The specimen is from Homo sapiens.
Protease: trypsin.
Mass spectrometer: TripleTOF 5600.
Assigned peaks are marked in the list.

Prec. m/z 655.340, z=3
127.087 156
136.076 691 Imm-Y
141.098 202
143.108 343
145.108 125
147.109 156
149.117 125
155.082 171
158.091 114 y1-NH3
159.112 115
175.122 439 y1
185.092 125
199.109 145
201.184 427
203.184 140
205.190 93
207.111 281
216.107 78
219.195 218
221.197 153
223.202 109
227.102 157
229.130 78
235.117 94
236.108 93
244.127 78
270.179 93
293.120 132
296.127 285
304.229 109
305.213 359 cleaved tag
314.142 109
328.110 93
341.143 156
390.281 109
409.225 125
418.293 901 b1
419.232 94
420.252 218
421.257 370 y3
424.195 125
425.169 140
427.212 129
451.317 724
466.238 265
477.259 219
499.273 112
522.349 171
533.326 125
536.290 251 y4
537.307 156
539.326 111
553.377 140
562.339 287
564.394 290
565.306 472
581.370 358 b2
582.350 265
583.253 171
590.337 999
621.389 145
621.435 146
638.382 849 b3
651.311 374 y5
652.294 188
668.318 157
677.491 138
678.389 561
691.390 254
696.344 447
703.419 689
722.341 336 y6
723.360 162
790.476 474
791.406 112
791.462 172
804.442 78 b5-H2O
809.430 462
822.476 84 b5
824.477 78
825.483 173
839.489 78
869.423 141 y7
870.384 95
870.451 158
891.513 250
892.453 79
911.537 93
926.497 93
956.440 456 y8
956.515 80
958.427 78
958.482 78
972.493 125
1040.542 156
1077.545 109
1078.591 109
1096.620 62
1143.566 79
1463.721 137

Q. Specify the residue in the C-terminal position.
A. Arginine (R).

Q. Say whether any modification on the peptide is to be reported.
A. Yes, this peptide carries an iTRAQ 8-plex tag on the N-terminus.

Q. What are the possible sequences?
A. [iTRAQ8plex]-LYGPSSVSFADDFVR (confidence 0.99)

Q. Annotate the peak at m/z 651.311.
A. Peak at m/z 651.311, assigned y5: the last 5 residues (DDFVR), charge 1+.